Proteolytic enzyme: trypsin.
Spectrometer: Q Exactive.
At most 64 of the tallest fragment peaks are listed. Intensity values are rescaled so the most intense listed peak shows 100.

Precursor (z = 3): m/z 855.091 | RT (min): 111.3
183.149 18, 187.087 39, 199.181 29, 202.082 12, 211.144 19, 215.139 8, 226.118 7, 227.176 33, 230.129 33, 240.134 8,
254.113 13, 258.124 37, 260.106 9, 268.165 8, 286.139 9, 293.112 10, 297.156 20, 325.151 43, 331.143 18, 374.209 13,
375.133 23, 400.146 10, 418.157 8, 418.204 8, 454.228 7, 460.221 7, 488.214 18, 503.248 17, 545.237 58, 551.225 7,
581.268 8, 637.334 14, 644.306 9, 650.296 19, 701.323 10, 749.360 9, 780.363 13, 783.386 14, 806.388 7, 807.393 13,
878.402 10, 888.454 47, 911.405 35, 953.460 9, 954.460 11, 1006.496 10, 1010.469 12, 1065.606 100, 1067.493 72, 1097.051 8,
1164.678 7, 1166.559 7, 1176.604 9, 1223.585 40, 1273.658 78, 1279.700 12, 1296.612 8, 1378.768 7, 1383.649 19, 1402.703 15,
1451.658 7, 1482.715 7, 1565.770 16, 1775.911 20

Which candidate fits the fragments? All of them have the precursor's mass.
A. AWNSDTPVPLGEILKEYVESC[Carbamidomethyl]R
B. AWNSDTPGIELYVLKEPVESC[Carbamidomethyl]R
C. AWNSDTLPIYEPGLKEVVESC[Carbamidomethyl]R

Option C.

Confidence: almost certain, 99%
Assigned peaks: 230.129 [a2], 258.124 [b2], 268.165 [PGL internal], 374.209 [PIY internal], 418.157 [NSDT internal], 503.248 [PIYE internal], 551.225 [y4], 637.334 [y11(2+)], 650.296 [y5], 749.360 [y6], 783.386 [y13(2+)], 878.402 [y7], 888.454 [y15(2+)], 1006.496 [y8], 1176.604 [y10], 1273.658 [y11], 1402.703 [y12], 1565.770 [y13], 1775.911 [y15]